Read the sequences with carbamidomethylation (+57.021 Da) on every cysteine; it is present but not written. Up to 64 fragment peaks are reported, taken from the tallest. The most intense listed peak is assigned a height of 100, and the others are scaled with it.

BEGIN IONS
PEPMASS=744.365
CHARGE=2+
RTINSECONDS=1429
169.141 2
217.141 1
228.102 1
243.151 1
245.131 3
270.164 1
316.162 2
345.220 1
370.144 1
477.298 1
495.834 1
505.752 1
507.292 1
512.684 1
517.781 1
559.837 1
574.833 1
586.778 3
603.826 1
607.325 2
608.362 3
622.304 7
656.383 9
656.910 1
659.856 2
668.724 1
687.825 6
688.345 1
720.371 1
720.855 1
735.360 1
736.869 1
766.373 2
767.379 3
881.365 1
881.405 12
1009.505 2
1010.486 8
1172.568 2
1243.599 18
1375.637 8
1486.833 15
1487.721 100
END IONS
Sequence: LMAYKDEYEVAR - confident
Molecular formula: C66H102N16O21S; Theoretical neutral mass: 1486.7126 Da; Share of listed intensity explained: 68%; Backbone bonds with an ion: 7 of 11; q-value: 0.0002; Protein: 2-oxoacid ferredoxin oxidoreductase Vor (vor, A0A0H3CCR2); Residues: 994-1005; Protein's organism: Caulobacter vibrioides; Order taken from the database: E7-E9, V10-R12
What each peak is:
mz,ion
345.220,y3
766.373,y6
881.405,y7
1009.505,y8
1172.568,y9
586.778,y9^2
1243.599,y10
622.304,y10^2
687.825,y11^2
245.131,b2
607.325,b5
217.141,a2
735.360,p-H2O^2
1487.721,p

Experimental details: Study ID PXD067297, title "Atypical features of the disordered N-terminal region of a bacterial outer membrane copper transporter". The material is from Caulobacter vibrioides NA1000. Sample details: strain: NA1000; medium: PYE. Enzymatic digestion was performed using trypsin. The mass spectrometer used for acquisition was timsTOF Pro.